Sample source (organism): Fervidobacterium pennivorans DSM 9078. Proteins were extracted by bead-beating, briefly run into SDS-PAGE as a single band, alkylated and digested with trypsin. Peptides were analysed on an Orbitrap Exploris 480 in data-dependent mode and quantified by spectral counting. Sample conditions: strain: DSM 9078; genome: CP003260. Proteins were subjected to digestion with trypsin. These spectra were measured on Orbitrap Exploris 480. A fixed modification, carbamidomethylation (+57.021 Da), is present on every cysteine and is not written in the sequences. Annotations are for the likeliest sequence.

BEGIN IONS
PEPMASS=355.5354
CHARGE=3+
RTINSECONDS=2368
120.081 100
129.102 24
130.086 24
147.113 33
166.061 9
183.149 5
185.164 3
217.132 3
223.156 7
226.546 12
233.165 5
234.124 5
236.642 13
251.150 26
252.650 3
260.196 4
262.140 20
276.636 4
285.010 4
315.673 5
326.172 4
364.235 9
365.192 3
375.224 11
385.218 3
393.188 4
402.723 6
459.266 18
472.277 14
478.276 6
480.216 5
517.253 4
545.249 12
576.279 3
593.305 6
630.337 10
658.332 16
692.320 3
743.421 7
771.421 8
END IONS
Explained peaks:
m/z 147.113: y1
m/z 260.196: y2
m/z 402.723: y6^2
m/z 459.266: y7^2
m/z 692.320: b5
m/z 129.102: y1-H2O
m/z 130.086: y1-NH3
m/z 233.165: a2
m/z 385.218: int. LRD
m/z 545.249: int. LRDC
m/z 120.081: imm(F)
Match: FLRDCLIK
ID confidence: very strong, 99%
Elemental formula: C48H81N13O12S; Precursor error: -0.4 ppm; Matched intensity: 50%; Cleavages seen: 5 of 7; Order taken from the database: R3-C5
Probable co-eluting peptide: IHINDPLDK [z=3] - b2 251.150, y2 262.140, b3 364.235, y3 375.224, y4 472.277, b4 478.276, b5 593.305